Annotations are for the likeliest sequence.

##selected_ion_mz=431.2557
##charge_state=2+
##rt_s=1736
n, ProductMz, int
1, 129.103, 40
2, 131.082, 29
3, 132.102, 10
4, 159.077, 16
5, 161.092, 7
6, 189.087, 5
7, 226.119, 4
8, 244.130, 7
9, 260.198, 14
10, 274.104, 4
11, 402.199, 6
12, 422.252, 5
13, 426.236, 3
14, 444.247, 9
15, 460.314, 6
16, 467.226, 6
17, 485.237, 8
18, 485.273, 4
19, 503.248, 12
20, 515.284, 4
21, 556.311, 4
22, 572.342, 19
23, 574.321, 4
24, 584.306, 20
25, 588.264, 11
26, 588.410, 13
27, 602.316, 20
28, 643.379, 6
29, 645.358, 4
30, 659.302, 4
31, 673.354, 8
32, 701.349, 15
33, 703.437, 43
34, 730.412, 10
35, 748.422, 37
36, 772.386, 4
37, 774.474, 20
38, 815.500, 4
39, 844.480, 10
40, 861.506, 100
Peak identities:
131.082 → a2
132.102 → y1
159.077 → b2
244.130 → int(DK)
260.198 → y2
274.104 → b3
402.199 → b4
422.252 → precursor-18^2+
444.247 → int(DKTV)
460.314 → y4
485.237 → b5-18
503.248 → b5
574.321 → a6
584.306 → b6-18
588.410 → y5
602.316 → b6
703.437 → y6
730.412 → b7
774.474 → y7
861.506 → precursor
Match: SADKTVKL [secure, 99%]
PTMs: none
Calculated monoisotopic mass: 860.4967 Da
Bond coverage: 7 of 7
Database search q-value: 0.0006
From protein: Phospholipase A-2-activating protein (PLAA, Q9Y263)
Organism: Homo sapiens
Measured neutral mass: 860.497 Da

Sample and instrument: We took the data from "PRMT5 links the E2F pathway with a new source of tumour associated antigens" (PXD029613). The sample was prepared from Homo sapiens. Immunopeptidomics of HLA class I peptides from HCT116 colon cancer cells treated with the PRMT5 inhibitor T1-44 or DMSO vehicle. The aim is to find retained-intron-derived peptides presented on MHC class I after PRMT5 inhibition. Recorded for this sample: strain: HCT116; material: colon cancer cells. Data were acquired on peptides that had not been treated with a protease. Recorded on Orbitrap Fusion Lumos.